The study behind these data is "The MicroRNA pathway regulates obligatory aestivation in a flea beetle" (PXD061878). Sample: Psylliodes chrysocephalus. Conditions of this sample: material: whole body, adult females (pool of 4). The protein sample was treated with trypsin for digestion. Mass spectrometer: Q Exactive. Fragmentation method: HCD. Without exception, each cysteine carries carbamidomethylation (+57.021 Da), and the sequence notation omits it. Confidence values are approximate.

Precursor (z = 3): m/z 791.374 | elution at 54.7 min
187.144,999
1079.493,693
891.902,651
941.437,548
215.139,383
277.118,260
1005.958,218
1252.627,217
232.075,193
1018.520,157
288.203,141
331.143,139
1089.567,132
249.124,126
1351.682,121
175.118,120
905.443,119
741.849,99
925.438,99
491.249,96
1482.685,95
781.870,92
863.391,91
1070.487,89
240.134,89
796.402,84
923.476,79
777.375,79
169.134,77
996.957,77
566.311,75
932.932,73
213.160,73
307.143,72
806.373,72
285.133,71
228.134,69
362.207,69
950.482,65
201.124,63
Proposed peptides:
* TIFEVGNEGNEEKETEMIFR 0.99
Theoretical neutral mass: 2371.1002 Da
Intensity explained: 71%
Backbone bonds with an ion: 11 of 19
Protein's organism: Psylliodes chrysocephalus
Measured neutral mass: 2371.100 Da
Order not shown by the fragments: T1-I2, G9-K13, T15-E16, M17-F19
Assignments:
m/z 175.118: y1
m/z 566.311: y4
m/z 796.402: y6
m/z 925.438: y7
m/z 1482.685: y12
m/z 741.849: y12^2+
m/z 806.373: y13^2+
m/z 863.391: y14^2+
m/z 891.902: y15^2+
m/z 941.437: y16^2+
m/z 1005.958: y17^2+
m/z 1079.493: y18^2+
m/z 215.139: b2
m/z 362.207: b3
m/z 491.249: b4
m/z 932.932: y16-NH3^2+
m/z 996.957: y17-H2O^2+
m/z 1070.487: y18-H2O^2+
m/z 187.144: a2
m/z 249.124: int(FE-CO)
m/z 277.118: int(FE)